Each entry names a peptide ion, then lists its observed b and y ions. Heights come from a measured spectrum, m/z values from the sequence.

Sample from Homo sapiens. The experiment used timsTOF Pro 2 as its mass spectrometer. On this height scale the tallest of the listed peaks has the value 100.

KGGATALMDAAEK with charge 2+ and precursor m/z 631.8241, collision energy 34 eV
(347.193,100.0) y3
(418.230,66.9) y4
(533.257,81.6) y5
(599.351,63.8) b7
(730.392,41.7) b8
(777.381,91.4) y7
(848.418,76.1) y8
(1134.546,33.7) y12

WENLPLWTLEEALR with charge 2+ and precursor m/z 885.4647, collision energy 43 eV
(316.129,43.2) b2
(430.172,92.1) b3
(543.256,100.0) b4
(617.325,73.2) y5
(730.409,20.0) y6
(831.457,30.0) y7
(939.472,28.9) b7
(1017.536,21.8) y8
(1130.620,25.0) y9
(1227.673,23.2) y10

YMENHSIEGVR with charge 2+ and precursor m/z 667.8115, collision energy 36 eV
(295.111,73.6) b2
(331.209,48.9) y3
(460.251,84.8) y4
(538.197,27.5) b4
(660.367,100.0) y6
(675.255,51.1) b5
(797.426,34.3) y7
(911.469,25.3) y8
(1040.512,25.9) y9

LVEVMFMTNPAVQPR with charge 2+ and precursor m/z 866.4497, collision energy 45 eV
(213.160,100.0) b2
(342.202,50.0) b3
(667.389,68.2) y6
(781.432,38.2) y7
(882.479,71.8) y8
(1013.520,31.8) y9
(1291.629,51.8) y11

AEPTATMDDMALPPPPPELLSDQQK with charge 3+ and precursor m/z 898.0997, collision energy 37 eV
(298.140,22.5) b3
(403.230,18.1) y3
(470.225,11.2) b5
(518.257,20.9) y4
(529.280,7.3) y9(2+)
(571.272,13.3) b6
(577.806,31.0) y10(2+)
(626.333,25.5) y11(2+)
(674.859,27.3) y12(2+)
(702.313,11.2) b7
(718.373,16.3) y6
(723.385,100.0) y13(2+)
(779.927,24.1) y14(2+)
(815.446,22.9) y15(2+)
(817.340,11.0) b8
(932.367,10.6) b9
(938.480,24.5) y17(2+)
(1057.552,20.9) y9
(1063.407,12.8) b10
(1134.444,36.5) b11
(1154.605,2.3) y10
(1247.528,19.5) b12
(1251.658,27.1) y11
(1348.711,7.3) y12
(1445.763,28.2) y13

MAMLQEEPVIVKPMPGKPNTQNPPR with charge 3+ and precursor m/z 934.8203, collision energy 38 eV
(575.268,42.5) b5
(603.323,98.0) y11(2+)
(799.411,66.0) b14(2+)
(833.353,52.3) b7
(923.469,35.9) y8
(937.027,11.8) y17(2+)
(985.554,47.1) y18(2+)
(1050.075,100.0) y19(2+)
(1114.596,66.7) y20(2+)

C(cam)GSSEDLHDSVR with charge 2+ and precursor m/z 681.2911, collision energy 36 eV
(361.219,100.0) y3
(476.246,83.5) y4
(613.305,38.3) y5
(726.389,94.8) y6
(841.416,48.7) y7
(970.459,51.3) y8
(1057.491,63.5) y9
(1144.523,32.2) y10

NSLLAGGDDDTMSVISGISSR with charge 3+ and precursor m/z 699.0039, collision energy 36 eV
(315.166,77.8) b3
(349.183,70.3) y3
(428.250,55.7) b4
(462.267,63.8) y4
(519.289,76.8) y5
(606.321,77.8) y6
(719.405,100.0) y7
(818.473,38.4) y8
(834.381,67.0) y17(2+)
(905.505,54.6) y9
(958.411,38.4) b10
(1036.546,37.3) y10
(1059.459,40.6) b11
(1190.499,33.0) b12

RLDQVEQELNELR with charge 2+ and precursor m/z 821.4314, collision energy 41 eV
(288.203,60.4) y2
(385.219,53.9) b3
(531.289,100.0) y4
(644.373,56.2) y5
(741.389,45.6) b6
(773.415,40.2) y6
(869.448,36.7) b7
(901.474,32.5) y7
(998.490,47.9) b8
(1030.516,44.4) y8
(1225.617,94.1) b10
(1257.643,42.0) y10
(1354.660,33.1) b11
(1485.754,65.1) y12

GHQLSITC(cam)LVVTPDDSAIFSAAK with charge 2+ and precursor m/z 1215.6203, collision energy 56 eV
(323.146,87.2) b3
(436.230,86.6) b4
(523.262,65.5) b5
(523.287,36.3) y5
(636.346,100.0) b6
(636.372,5.3) y6
(737.394,53.2) b7
(794.441,49.7) y8
(897.425,39.8) b8
(1010.509,64.9) b9
(1109.577,27.5) b10
(1121.547,41.5) y11
(1208.646,51.5) b11
(1222.595,53.8) y12